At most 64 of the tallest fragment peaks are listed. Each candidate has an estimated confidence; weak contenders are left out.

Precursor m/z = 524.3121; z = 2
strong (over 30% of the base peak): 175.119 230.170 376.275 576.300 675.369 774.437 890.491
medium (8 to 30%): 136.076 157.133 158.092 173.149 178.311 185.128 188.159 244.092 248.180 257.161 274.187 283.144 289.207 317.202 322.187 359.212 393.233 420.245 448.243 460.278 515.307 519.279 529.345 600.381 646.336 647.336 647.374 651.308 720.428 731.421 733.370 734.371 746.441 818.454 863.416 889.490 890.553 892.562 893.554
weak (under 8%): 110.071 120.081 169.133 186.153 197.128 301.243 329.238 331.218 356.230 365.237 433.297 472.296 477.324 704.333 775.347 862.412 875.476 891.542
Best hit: (tmt)-SMAGVVVR
Estimated probability: 0.99
Modified residues: a TMT 6/10/11-plex tag on the N-terminus | Elemental formula: C42[13C]4H83N12[15N]O12S | Theoretical neutral mass: 1046.6109 Da | Mass error: -1.2 ppm | Share of listed intensity explained: 52% | Backbone bonds with an ion: 7 of 7 | Observed mass: 1046.610 Da | Cleavage: one end was not made by the enzyme | Residues the ladder does not order: none
Fragment matches: y1-NH3 at 158.092; y1 at 175.119; intact tag at 230.170; y2-NH3 at 257.161; y2 at 274.187; a1 at 289.207; b1 at 317.202; y3-NH3 at 356.230; a2 at 420.245; b2 at 448.243; prec-H2O^2+ at 515.307; b3 at 519.279; y5 at 529.345; b4 at 576.300; y6 at 600.381; a5 at 647.374; b5 at 675.369; y7 at 731.421; a6 at 746.441; b6 at 774.437

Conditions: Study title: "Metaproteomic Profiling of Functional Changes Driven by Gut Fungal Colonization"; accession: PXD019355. Species of origin: Mus musculus. Sample conditions: material: jejunal tissue. Digestion of the proteins employed trypsin. Fragmentation: HCD; instrument: Orbitrap Fusion Lumos.